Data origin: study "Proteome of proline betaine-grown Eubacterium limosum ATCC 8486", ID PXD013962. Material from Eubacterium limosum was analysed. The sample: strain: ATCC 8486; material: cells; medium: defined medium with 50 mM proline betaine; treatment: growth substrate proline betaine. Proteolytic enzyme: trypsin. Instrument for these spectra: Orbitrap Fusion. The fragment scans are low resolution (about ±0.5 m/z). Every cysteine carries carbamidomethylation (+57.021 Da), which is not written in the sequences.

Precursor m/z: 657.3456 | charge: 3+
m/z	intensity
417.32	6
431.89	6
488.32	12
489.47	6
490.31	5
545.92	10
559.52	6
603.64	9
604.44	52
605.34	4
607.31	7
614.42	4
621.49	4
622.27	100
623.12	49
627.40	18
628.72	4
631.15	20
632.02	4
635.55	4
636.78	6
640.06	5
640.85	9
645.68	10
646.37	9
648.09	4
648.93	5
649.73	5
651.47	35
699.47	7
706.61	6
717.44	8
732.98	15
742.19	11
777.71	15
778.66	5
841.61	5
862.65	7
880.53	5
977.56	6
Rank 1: GGIAQSGVHAVIYGTAAQNR
Assignment confidence: very likely, 90%
Not ruled out: none found
Calculated mass: 1969.0130 Da
Precursor mass error: +1.0 ppm
Explained intensity: 25%
Cleavages seen: 7 of 19
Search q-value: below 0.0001
Protein match: D-lactate dehydrogenase (cytochrome) (B2M23_12030, A0AAC9QV86)
Neutral mass: 1969.015 Da
Residues whose order the peaks leave open: G1-V11, G14-T15, N19-R20
Marked peaks:
y3: 417.32
y4: 488.32
b12++: 545.92
y5: 559.52
b13++: 627.40
y7-H2O: 699.47
b15++: 706.61
y7: 717.44
b16-H2O++: 732.98
b16++: 742.19
b17++: 777.71
b18++: 841.61
y8: 880.53
b11: 977.56